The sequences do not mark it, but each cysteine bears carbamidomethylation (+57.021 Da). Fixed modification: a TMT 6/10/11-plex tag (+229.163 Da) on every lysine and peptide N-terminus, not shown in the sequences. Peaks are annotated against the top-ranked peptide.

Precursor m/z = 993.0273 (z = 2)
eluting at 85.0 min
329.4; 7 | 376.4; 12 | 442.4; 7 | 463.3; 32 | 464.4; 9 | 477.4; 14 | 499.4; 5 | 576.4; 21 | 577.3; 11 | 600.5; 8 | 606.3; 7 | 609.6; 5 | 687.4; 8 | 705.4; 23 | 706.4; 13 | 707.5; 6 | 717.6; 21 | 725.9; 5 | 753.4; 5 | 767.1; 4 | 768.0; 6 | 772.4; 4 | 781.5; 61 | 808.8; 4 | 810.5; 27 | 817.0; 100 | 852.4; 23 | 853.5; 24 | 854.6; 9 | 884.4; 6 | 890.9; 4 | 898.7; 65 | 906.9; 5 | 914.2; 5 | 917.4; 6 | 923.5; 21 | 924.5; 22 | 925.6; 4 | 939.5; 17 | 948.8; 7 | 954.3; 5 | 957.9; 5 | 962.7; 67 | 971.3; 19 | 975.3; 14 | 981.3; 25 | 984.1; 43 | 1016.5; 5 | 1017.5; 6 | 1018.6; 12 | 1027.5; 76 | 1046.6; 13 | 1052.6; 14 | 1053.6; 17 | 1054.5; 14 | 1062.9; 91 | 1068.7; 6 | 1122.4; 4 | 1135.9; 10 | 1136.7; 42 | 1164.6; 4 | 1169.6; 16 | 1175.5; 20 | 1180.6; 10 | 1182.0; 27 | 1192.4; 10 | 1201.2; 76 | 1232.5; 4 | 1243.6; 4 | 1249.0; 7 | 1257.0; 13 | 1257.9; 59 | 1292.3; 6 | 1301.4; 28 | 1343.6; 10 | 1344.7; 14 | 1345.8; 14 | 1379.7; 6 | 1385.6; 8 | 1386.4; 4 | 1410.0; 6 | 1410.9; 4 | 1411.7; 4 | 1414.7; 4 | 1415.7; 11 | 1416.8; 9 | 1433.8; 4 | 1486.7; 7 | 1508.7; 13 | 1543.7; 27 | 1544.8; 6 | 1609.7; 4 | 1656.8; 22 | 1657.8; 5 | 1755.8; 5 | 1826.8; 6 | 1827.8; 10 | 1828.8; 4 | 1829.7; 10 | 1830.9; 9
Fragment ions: 984.1 = precursor-H2O^2, 810.5 = y5, 1543.7 = y12, 1656.8 = y13, 576.4 = y8-H2O^2, 1175.5 = b9, 939.5 = y6, 1169.6 = y8, 477.4 = y2, 1046.6 = b8, 1508.7 = b12, 376.4 = y1, 1018.6 = a8, 600.5 = b4, 687.4 = b5, 1385.6 = y10, 442.4 = b2, 606.3 = y3, 1486.7 = y11, 329.4 = b1, 1379.7 = b11, 1068.7 = y7, 1544.8 = y12 iso1, 917.4 = b7, 1657.8 = y13 iso1, 499.4 = b3, 753.4 = y4, 772.4 = y12^2, 1232.5 = b10, 1609.7 = b13, 1386.4 = y10 iso1
Peptide candidates:
1) VLGTSETEEGFETK [0.99]
Modified residues: only the fixed ones
Theoretical neutral mass: 1984.0406 Da
Mass error: -0.3 ppm
Backbone bonds with an ion: 13 of 13
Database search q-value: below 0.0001
Protein: Rab11 family-interacting protein 5 (Rab11fip5, Q6ZQ33)

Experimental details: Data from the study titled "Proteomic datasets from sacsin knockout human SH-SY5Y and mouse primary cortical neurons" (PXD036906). Source species: Mus musculus. Enzymatic digestion was performed using trypsin. The experiment used CID for fragmentation. The fragment scans are low resolution (about ±0.5 m/z).